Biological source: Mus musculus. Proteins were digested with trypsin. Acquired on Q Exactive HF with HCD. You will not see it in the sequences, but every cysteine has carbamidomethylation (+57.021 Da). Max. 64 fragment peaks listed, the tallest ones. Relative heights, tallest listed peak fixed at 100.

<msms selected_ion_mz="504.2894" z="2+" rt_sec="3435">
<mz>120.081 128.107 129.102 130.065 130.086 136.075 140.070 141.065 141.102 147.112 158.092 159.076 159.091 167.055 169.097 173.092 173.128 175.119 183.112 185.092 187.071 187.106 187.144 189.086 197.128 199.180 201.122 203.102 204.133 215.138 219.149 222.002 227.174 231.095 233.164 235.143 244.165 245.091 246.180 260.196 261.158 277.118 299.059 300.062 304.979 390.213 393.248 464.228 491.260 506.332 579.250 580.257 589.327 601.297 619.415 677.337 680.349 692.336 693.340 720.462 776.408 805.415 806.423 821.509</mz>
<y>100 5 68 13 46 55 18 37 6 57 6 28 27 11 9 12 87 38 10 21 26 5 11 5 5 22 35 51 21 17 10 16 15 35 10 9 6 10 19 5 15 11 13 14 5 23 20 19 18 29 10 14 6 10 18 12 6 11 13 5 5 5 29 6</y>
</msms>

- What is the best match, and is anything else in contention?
  ADTTILFVK
Est. probability: 0.99

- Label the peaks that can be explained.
  147.112 -> y1 | 246.180 -> y2 | 393.248 -> y3 | 506.332 -> y4 | 619.415 -> y5 | 720.462 -> y6 | 821.509 -> y7 | 187.071 -> b2 | 129.102 -> y1-H2O | 130.086 -> y1-NH3 | 159.076 -> a2 | 120.081 -> immonium F

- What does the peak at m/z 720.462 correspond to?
  That peak, m/z 720.462, is y6: the last 6 residues (TILFVK), charge 1+.

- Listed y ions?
  y1, y2, y3, y4, y5, y6 and y7.

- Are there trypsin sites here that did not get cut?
  Missed cleavages: none.

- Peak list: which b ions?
  b2.